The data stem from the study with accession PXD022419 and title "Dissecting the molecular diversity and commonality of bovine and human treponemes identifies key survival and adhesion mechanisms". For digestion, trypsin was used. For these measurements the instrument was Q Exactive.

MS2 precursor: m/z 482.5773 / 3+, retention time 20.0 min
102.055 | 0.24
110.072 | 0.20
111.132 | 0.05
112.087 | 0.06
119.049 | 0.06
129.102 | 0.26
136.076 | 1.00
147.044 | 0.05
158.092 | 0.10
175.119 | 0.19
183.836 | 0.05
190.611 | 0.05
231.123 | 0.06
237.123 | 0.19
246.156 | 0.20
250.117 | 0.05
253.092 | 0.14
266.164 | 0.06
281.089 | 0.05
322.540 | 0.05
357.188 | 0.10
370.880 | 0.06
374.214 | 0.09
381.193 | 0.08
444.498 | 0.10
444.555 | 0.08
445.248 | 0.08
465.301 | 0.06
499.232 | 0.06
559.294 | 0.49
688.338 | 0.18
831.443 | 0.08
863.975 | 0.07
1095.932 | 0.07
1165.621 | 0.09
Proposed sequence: KHDITYENAQAR, high, 99%
PTMs: none
Calculated monoisotopic mass: 1444.7059 Da
Precursor mass error: +2.9 ppm
Matched intensity: 67%
Cleavages seen: 8 of 11
Observed mass: 1444.710 Da
Stretches of unproven order: K1-H2, I4-Y6
Identified fragments: 102.055: imm E, 110.072: imm H, 112.087: imm R-NH3, 136.076: imm Y, 158.092: y1-NH3, 175.119: y1, 246.156: y2, 253.092: internal HD, 266.164: b2, 357.188: y3-NH3, 374.214: y3, 381.193: b3, 445.248: y4, 559.294: y5, 688.338: y6